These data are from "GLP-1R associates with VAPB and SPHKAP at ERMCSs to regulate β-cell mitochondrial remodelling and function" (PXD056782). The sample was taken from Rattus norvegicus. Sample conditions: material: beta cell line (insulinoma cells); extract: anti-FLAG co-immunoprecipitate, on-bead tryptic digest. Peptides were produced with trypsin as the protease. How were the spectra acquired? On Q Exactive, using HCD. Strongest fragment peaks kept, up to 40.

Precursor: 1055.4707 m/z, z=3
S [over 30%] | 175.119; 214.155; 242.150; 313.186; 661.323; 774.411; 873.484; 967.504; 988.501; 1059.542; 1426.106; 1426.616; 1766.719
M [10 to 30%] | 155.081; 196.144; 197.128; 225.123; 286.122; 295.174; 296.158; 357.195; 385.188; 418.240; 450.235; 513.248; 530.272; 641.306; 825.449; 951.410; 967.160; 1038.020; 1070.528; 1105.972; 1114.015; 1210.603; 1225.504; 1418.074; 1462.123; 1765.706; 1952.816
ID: [Gln->pyro-Glu]-QLAPGMVQQM[Oxidation]QSVCSDCNGEGEVINEKDR
How sure: 65%
Could also be: [Gln->pyro-Glu]-QLAPGM[Oxidation]VQQMQSVCSDCNGEGEVINEKDR, probability 25%
The fragments leave the site open.
Ions assigned for the first candidate: PG internal 155.081, y1 175.119, a2 197.128, b2 225.123, PGM internal 286.122, b3 296.158, PGMV internal 385.188, y3 418.240, b5 450.235, PGMVQ internal 513.248, y9²⁺ 530.272, PGMVQQ internal 641.306, y5 661.323, y6 774.411, y7 873.484, y9 1059.542, y26-H2O²⁺ 1426.106, y26-H2O²⁺ iso1 1426.616, y27-NH3²⁺ 1462.123